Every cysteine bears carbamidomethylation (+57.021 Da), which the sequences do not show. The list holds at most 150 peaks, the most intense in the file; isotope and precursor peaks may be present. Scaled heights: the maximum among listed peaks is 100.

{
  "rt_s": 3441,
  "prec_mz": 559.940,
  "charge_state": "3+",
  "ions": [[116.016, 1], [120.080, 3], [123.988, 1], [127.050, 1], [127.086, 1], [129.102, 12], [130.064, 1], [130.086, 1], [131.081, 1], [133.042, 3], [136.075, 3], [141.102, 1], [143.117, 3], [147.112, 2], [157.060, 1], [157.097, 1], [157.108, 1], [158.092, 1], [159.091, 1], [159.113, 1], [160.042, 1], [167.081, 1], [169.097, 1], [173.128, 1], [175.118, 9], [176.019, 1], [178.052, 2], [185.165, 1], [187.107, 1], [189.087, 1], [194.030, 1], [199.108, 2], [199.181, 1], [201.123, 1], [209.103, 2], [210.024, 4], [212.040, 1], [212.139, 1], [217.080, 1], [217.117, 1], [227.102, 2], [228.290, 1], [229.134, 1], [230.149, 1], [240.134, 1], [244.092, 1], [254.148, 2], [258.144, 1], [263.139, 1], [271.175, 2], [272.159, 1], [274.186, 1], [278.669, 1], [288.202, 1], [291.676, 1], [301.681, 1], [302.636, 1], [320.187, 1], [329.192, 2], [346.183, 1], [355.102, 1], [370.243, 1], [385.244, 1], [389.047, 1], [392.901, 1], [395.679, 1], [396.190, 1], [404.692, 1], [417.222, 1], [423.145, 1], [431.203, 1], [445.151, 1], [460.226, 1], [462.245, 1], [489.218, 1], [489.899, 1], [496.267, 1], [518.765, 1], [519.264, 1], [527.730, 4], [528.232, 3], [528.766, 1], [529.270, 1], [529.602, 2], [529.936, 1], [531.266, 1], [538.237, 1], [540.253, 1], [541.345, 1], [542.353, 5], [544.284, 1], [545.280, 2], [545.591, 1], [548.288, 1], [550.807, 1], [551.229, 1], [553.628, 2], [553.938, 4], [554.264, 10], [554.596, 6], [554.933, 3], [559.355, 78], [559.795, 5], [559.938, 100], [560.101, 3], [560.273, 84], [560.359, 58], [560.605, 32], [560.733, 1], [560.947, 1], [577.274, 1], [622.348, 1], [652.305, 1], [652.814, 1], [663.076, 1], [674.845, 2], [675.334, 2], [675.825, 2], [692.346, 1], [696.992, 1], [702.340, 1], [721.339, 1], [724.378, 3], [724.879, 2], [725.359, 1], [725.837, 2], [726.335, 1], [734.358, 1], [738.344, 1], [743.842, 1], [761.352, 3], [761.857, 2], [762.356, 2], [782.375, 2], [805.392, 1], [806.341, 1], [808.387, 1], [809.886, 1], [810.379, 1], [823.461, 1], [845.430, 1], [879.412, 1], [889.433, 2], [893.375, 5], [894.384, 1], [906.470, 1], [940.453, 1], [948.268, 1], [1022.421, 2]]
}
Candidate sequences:
1. RAFSCVSACGPRPGR - very high, 99%
Modified residues: only the fixed ones; Formula: C68H112N26O20S2; Intensity explained: 50%; Bonds covered: 12 of 14; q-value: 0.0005; Measured neutral mass: 1676.798 Da; Termini: one end was not made by the enzyme
Explained peaks: 559.938 -> precursor³⁺, 560.273 -> precursor³⁺ M+1, 560.605 -> precursor³⁺ M+2, 554.264 -> precursor-NH3³⁺, 175.118 -> y1, 554.596 -> precursor-NH3³⁺ M+1, 553.938 -> precursor-H2O³⁺, 761.352 -> y14²⁺, 120.080 -> immonium F, 554.933 -> precursor-NH3³⁺ M+2, 133.042 -> immonium C(cam), 1022.421 -> b9-NH3, 782.375 -> y7-NH3, 762.356 -> y14²⁺ M+2, 725.837 -> y13²⁺, 761.857 -> y14²⁺ M+1, 329.192 -> y3, 721.339 -> b6, 622.348 -> y6-NH3, 320.187 -> y6²⁺, 157.108 -> y1-H2O, 528.766 -> y10²⁺, 726.335 -> y13²⁺ M+1, 652.305 -> y12²⁺, 529.270 -> y10²⁺ M+1, 158.092 -> y1-NH3, 879.412 -> b8, 258.144 -> internal VSA, 291.676 -> y5²⁺, 743.842 -> b14-NH3²⁺, 431.203 -> b8-H2O²⁺, 462.245 -> b4, 240.134 -> internal VSA-H2O, 395.679 -> b7-H2O²⁺, 302.636 -> b5-H2O²⁺, 404.692 -> b7²⁺

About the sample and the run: Species in the dataset: Homo sapiens and Mus musculus. The proteins were cleaved with trypsin. For these measurements the instrument was Q Exactive.